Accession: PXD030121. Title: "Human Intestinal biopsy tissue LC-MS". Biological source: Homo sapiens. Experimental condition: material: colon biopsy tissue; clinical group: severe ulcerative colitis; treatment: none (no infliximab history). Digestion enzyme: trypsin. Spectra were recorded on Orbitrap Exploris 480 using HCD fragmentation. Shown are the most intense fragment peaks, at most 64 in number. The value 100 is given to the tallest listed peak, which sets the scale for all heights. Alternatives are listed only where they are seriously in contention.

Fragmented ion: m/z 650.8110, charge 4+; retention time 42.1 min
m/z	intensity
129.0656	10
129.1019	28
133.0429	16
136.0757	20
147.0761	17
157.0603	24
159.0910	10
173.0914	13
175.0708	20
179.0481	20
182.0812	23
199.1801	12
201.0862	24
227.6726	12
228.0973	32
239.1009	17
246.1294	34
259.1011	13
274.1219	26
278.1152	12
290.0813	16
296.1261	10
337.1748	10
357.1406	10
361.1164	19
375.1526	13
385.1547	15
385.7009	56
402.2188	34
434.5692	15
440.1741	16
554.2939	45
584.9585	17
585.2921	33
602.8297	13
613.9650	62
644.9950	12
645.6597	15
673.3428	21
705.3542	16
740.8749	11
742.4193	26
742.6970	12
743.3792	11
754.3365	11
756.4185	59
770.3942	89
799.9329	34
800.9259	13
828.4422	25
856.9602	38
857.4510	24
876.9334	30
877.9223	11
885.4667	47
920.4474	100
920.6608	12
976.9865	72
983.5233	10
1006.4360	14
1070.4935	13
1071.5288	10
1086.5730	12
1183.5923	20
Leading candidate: SSAEC[Carbamidomethyl]ILSGNTAHWSTKPPIC[Carbamidomethyl]QR (confidence 90%)
PTMs: carbamidomethylation on C5 and carbamidomethylation on C21
Chemical formula: C109H174N34O36S2
Precursor error: -4.7 ppm
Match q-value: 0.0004
From protein: Complement receptor type 1 (CR1, P17927)
Location: 1041-1063
Neutral mass: 2599.215 Da
Cleavage: one end was not made by the enzyme
Order not fixed by the main ion series: A3-E4, C5-I6, G9-T11, H13-W14, S15-K17, P19-R23
Annotation:
920.4474 y16^2+
770.3942 y6
976.9865 y17^2+
613.9650 y16^3+
385.7009 y6^2+
585.2921 y15^3+ M+1
228.0973 b3-H2O
876.9334 y15^2+
274.1219 C[Carbamidomethyl]I internal
157.0603 b2-H2O
201.0862 AE internal
673.3428 y5
175.0708 b2
361.1164 AEC[Carbamidomethyl] internal
584.9585 y15^3+
147.0761 a2
705.3542 y11^2+
290.0813 EC[Carbamidomethyl] internal
133.0429 Imm-C(cam)
173.0914 TA internal
259.1011 SGN internal
375.1526 b4
1086.5730 y9
742.6970 y19^3+
740.8749 y12^2+
357.1406 b4-H2O
337.1748 y5^2+
159.0910 Imm-W